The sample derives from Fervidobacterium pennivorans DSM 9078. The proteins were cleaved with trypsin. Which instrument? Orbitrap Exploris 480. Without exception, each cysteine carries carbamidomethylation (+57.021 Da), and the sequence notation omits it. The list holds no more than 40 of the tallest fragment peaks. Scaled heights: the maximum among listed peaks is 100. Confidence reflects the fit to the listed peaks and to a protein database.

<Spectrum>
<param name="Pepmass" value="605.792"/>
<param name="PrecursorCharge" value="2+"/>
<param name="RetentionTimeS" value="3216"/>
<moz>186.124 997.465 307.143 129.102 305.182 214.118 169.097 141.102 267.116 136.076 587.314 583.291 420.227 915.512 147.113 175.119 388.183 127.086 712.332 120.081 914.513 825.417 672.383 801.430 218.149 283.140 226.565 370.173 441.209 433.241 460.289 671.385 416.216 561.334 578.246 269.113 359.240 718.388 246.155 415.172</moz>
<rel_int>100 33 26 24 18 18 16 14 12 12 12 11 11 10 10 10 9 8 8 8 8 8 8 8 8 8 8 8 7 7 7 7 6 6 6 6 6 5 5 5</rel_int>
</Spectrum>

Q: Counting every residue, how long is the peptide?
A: The peptide has 10 residues.

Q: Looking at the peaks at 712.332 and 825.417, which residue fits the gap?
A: That is a gap of 113.085, so it matches leucine or isoleucine (L/I) (residue mass 113.084).

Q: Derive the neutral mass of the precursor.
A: Result 1209.569 Da; calc: (m/z − 1.00728) × 2.

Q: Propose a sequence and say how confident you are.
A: NVGDIEYLCK (0.99)

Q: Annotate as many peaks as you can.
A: y1-H2O 129.102, Y immonium 136.076, y1 147.113, a2 186.124, b2 214.118, y2 307.143, y3 420.227, y4 583.291, y5 712.332, y6 825.417, y8 997.465

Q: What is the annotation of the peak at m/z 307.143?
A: mz=307.143; ion=y2; description=the last 2 residues (CK), charge 1+